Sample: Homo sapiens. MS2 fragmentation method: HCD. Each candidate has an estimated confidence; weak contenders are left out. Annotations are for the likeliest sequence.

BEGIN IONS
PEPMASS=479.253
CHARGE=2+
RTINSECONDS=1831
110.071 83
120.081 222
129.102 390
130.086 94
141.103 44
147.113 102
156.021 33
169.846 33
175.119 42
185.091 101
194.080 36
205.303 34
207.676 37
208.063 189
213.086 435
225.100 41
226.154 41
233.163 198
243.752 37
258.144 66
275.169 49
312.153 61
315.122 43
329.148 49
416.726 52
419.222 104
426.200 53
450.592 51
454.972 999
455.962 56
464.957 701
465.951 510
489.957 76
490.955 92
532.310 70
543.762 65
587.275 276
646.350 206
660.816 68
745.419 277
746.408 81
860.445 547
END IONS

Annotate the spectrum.
147.113 y1 +K | 275.169 y2 +Q | 419.222 y4 +SG | 532.310 y5 +I | 646.350 y6 +N | 745.419 y7 +V | 860.445 y8 +D | 213.086 b2 +PD | 312.153 b3 +V | 426.200 b4 +N | 129.102 y1-H2O | 130.086 y1-NH3 | 258.144 y2-NH3 | 185.091 a2

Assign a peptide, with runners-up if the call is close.
PDVNISGQK
Confidence: very high, 99%
Could also be: none